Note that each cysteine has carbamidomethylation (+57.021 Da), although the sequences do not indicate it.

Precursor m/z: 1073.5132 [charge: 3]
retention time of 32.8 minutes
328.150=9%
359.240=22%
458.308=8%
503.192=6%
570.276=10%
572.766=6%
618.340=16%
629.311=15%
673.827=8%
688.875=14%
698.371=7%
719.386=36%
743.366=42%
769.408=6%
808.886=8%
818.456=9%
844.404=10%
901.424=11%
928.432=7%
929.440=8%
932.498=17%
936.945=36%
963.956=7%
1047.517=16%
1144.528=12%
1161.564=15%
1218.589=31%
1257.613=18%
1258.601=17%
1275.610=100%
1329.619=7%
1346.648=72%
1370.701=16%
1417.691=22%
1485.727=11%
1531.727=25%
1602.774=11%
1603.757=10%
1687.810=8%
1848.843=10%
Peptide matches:
  TPELEKACSQLIDMANAAGGNDNVTCVLAR	secure
Formula: C131H220N40O48S3
Precursor error: +0.4 ppm
Intensity explained: 93%
Cleavages seen: 23 of 29
Labelled peaks:
mz,ion
1275.61,y12
1346.65,y13
743.37,b13++
936.95,b17++
719.39,y6
1218.59,y11
1531.73,y15
1417.69,y14
359.24,y3
1257.61,b11
932.50,y8
618.34,y5
1047.52,y9
1370.70,b12
1161.56,y10
629.31,b11++
1144.53,b10
1485.73,b13
1602.77,y16
901.42,b16++
570.28,b5
1848.84,y18
844.40,b15++
328.15,b3
818.46,y7
458.31,y4
673.83,y13++
1687.81,b15
929.44,b8
808.89,b14++
928.43,b17-NH3++
1329.62,y13-NH3
963.96,b18-NH3++
698.37,b6
769.41,b7
572.77,b10++

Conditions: Sample species: Myxococcus xanthus. Proteolysis: trypsin. Peptides were fragmented with HCD and the spectra were recorded on Orbitrap Exploris 480.